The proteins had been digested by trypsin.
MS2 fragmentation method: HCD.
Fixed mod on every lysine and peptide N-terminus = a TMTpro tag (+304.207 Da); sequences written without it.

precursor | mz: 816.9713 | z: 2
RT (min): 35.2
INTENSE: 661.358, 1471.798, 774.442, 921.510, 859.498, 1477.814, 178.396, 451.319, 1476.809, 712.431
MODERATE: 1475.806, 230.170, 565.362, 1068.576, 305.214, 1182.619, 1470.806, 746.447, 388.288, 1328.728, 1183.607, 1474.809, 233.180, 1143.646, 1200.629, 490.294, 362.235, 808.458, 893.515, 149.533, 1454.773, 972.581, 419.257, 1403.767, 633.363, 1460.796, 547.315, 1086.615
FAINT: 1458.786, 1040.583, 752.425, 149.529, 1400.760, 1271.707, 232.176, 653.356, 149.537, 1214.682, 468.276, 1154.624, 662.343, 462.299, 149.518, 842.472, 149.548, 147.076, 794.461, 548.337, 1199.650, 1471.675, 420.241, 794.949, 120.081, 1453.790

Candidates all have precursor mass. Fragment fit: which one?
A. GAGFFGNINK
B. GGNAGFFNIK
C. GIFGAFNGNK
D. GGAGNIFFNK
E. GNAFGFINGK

Option: D; peptide: GGAGNIFFNK.

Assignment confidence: 99%
What each peak is:
451.319 y1 +K
565.362 y2 +N
712.431 y3 +F
859.498 y4 +F
972.581 y5 +I
1086.615 y6 +N
1143.646 y7 +G
1214.682 y8 +A
1271.707 y9 +G
362.235 b1 +G
419.257 b2 +G
490.294 b3 +A
547.315 b4 +G
661.358 b5 +N
774.442 b6 +I
921.510 b7 +F
1068.576 b8 +F
1182.619 b9 +N
548.337 y2-NH3
842.472 y4-NH3
462.299 a3
633.363 a5
746.447 a6
893.515 a7
1040.583 a8
1154.624 a9
808.458 precursor-NH3++
120.081 immonium F
305.214 cleaved tag